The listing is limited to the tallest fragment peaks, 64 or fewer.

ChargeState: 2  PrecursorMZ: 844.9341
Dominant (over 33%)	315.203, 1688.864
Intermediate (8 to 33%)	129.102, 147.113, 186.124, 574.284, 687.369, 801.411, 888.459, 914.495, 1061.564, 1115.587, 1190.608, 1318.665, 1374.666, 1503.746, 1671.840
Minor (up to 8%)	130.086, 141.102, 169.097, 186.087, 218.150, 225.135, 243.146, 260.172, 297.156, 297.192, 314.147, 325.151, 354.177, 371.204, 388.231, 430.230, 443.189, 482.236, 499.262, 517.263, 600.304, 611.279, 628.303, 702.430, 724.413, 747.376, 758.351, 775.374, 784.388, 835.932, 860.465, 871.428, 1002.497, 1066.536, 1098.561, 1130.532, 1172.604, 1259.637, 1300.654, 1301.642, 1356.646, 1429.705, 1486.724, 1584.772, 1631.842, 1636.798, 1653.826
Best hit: GKGQQEFINIGSDPAK (confidence 0.99)
Mods: none
Formula: C73H117N21O25
Theoretical neutral mass: 1687.8529 Da
Error: +0.4 ppm
Backbone bonds with an ion: 15 of 15
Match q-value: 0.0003
From protein: Uncharacterized protein (NCAV_0475, A0A2K5APS8)
Protein positions: 138-153
Organism: Candidatus Nitrosocaldus
Ions assigned:
129.10	y1-H2O
130.09	y1-NH3
147.11	y1
169.10	b2-NH3
186.09	internal-GQ
186.12	b2
218.15	y2
225.14	b3-H2O
243.15	b3
297.19	y3-H2O
314.15	internal-GQQ
315.20	y3
354.18	b4-NH3
371.20	b4
430.23	y4
443.19	internal-GQQE
482.24	b5-NH3
499.26	b5
517.26	y5
574.28	y6
611.28	b6-NH3
628.30	b6
687.37	y7
747.38	a7
758.35	b7-NH3
775.37	b7
784.39	y8-NH3
801.41	y8
835.93	prec-H2O(2+)
860.47	a8
871.43	b8-NH3
888.46	b8
914.50	y9
1002.50	b9
1061.56	y10
1098.56	b10-NH3
1115.59	b10
1172.60	b11
1190.61	y11
1259.64	b12
1300.65	y12-H2O
1301.64	y12-NH3
1318.67	y12
1356.65	b13-H2O
1374.67	b13
1429.71	y13-NH3
1486.72	y14-NH3
1503.75	y14
1631.84	y15
1688.86	prec

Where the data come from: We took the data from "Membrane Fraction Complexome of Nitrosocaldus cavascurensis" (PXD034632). Sample: Candidatus Nitrosocaldus cavascurensis. The study investigates the subunit composition of the archaeal ammonia monooxygenase (AMO) complex using blue-native PAGE complexome profiling of membrane protein complexes. This dataset covers the thermophilic ammonia-oxidizing archaeon Nitrosocaldus cavascurensis, grown as a bioreactor batch culture; selected gel bands from one membrane preparation were analysed by mass spectrometry. The proteins underwent trypsin digestion. Run on Q Exactive HF. Fragments with a clear isotope pattern were recalculated as singly charged ions.